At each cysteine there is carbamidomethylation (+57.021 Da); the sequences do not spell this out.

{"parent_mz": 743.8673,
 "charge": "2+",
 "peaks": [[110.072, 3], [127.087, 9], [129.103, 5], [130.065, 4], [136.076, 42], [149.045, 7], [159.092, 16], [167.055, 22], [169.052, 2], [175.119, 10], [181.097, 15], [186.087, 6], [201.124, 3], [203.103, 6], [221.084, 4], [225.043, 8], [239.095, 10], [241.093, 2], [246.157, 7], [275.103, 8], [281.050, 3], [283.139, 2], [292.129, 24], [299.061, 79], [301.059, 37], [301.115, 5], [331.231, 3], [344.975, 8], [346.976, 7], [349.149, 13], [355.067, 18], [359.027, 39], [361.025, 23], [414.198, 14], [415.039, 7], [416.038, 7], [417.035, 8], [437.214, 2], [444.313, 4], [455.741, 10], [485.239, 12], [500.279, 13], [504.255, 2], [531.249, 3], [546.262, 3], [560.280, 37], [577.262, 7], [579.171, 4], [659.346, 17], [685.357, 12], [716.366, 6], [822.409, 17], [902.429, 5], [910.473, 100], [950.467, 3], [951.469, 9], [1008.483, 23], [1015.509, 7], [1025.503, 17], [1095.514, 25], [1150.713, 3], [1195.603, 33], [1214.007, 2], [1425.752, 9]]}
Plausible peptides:
1. YQGLDPQGQPIDR	99%
Theoretical neutral mass: 1485.7212 Da
Share of listed intensity explained: 38%
Bonds covered: 7 of 12
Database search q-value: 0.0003
Fragment matches:
175.12: y1
500.28: y4
685.36: y6
910.47: y8
455.74: y8^2+
1025.50: y9
1195.60: y11
292.13: b2
349.15: b3
577.26: b5
1008.48: y9-17
504.26: y9-18^2+
275.10: b2-17
283.14: int PQG
414.20: int QGLD
136.08: Imm-Y

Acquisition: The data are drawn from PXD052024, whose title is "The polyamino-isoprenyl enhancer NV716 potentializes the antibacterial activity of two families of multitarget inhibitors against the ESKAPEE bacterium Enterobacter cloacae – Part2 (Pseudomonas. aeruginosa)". organism=Pseudomonas aeruginosa BWHPSA046. Recorded for this sample: strain: PAO1; material: total cell lysate; extract: streptavidin enrichment of desthiobiotin-clicked proteins. Cleavage enzyme: trypsin. For these measurements the instrument was Q Exactive Plus. Note that fragments of known charge are reported as if singly charged.